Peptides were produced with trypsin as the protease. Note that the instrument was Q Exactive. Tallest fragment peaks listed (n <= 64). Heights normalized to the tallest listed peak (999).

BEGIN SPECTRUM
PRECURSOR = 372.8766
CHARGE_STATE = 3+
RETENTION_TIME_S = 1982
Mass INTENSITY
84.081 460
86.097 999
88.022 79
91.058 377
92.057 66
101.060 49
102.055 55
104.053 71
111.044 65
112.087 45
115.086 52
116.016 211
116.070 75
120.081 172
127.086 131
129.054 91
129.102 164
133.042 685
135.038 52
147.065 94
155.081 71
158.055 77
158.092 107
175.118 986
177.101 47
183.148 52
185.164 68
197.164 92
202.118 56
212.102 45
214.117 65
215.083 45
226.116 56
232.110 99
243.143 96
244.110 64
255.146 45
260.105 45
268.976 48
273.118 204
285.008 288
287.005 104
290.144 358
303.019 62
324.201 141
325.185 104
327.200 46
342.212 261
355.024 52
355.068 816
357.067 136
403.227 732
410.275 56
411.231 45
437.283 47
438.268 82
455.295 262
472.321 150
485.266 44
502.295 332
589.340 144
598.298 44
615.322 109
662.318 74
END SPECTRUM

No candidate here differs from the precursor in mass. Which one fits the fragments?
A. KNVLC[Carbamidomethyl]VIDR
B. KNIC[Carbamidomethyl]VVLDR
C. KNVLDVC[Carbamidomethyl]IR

Selected: A, KNVLC[Carbamidomethyl]VIDR. Number of matched b and y ions: 9 for A, 7 for B and 5 for C.

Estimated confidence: near certain
Ion assignments: 86.10 -> imm. L/I, 175.12 -> y1, 403.23 -> y3, 133.04 -> imm. C(cam), 84.08 -> imm. K-NH3, 290.14 -> y2, 502.30 -> y4, 455.30 -> b4, 342.21 -> b3, 273.12 -> y2-NH3, 324.20 -> b3-H2O, 615.32 -> b5, 158.09 -> y1-NH3, 325.19 -> b3-NH3, 232.11 -> C[Carbamidomethyl]V-CO internal, 243.14 -> b2, 438.27 -> b4-NH3, 214.12 -> NV internal, 202.12 -> y3++, 226.12 -> b2-NH3, 437.28 -> b4-H2O, 327.20 -> NVL internal, 112.09 -> imm. R-NH3, 260.11 -> C[Carbamidomethyl]V internal, 598.30 -> b5-NH3, 485.27 -> y4-NH3